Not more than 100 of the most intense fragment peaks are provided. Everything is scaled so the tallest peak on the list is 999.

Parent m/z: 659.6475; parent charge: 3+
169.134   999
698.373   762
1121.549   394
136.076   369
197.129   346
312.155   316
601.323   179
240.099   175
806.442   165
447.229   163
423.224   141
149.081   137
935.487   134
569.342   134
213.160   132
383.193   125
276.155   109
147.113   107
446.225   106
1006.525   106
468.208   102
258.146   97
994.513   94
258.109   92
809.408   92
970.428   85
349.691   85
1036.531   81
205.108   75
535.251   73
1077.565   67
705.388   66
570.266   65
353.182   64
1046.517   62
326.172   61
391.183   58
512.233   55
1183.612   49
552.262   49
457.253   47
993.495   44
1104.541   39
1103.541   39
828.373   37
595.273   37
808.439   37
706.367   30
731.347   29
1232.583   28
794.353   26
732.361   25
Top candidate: EQLDMKDAGYQPPLDEK, 0.99
Modified residues: none; Molecular formula: C85H133N21O31S; Explained intensity: 38%; Cleavages seen: 8 of 16; Protein match: DNA/RNA-binding protein ALBA1 (ALBA1, Q8IAX8); Location: 107-123
Matched peaks:
698.373,y6
136.076,immonium Y
601.323,y5
240.099,b2-H2O
423.224,PPLD internal
276.155,y2
147.113,y1
468.208,b4-H2O
258.146,y2-H2O
258.109,b2
809.408,y7-NH3
970.428,b9-H2O
349.691,y6^2
353.182,b3-H2O
1046.517,y9
326.172,PLD internal
391.183,y3
1232.583,y11

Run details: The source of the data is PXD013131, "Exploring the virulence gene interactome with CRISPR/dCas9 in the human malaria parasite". Sampled organism(s): Plasmodium falciparum 3D7. Experimental condition: strain: 3D7. Proteins were subjected to digestion with trypsin. Instrument: Q Exactive HF-X (fragmentation by HCD).